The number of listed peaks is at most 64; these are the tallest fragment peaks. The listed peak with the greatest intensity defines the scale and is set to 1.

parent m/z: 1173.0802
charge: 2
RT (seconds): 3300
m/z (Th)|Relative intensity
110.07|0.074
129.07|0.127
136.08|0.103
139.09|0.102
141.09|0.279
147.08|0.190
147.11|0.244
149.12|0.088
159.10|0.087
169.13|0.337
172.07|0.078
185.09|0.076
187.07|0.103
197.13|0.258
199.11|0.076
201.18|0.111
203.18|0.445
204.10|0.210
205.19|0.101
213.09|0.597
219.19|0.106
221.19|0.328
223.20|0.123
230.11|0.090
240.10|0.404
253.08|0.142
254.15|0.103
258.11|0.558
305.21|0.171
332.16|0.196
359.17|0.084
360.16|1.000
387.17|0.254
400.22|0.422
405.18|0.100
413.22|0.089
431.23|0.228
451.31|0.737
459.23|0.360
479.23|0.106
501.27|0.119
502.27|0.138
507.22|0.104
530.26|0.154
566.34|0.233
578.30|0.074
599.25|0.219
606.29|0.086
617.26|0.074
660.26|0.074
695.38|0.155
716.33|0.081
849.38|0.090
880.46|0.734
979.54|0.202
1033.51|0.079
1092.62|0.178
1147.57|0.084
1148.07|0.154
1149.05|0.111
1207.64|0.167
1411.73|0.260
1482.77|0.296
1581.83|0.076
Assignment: EQFPDFVAGFDLVGQEDK[+304.2054], almost certain, 99%
Modifications: an iTRAQ 8-plex tag on K18 | Molecular formula: C100[13C]7H157N24[15N]O34 | Precursor error: -3.0 ppm | Explained intensity: 48% | Cleavages seen: 13 of 17 | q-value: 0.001 | From protein: Adenosine deaminase (C7M84_016424, A0A3R7LX68) | Position in protein: 126-143 | Taxon: Penaeus vannamei | Observed mass: 2344.146 Da | Order not shown by the fragments: E1-Q2, P4-D5, G9-F10, G14-Q15
Peak assignments: a2 (230.11), b2-H2O (240.10), b2 (258.11), internal FPD (360.16), b3-H2O (387.17), b3 (405.18), y1 (451.31), internal PDFV (459.23), internal FPDF (507.22), internal PDFVA (530.26), y2 (566.34), b5-H2O (599.25), b5 (617.26), y3 (695.38), y5 (880.46), y6 (979.54), y7 (1092.62), y8 (1207.64), y10 (1411.73), y11 (1482.77), y12 (1581.83)

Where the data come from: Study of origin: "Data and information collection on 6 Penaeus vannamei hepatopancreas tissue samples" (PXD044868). Biological source: Penaeus vannamei. Recorded for this sample: material: hepatopancreas; treatment: white spot syndrome virus infection; time: 12 h post infection. Proteolysis: trypsin. What were the spectra measured on? Q Exactive HF.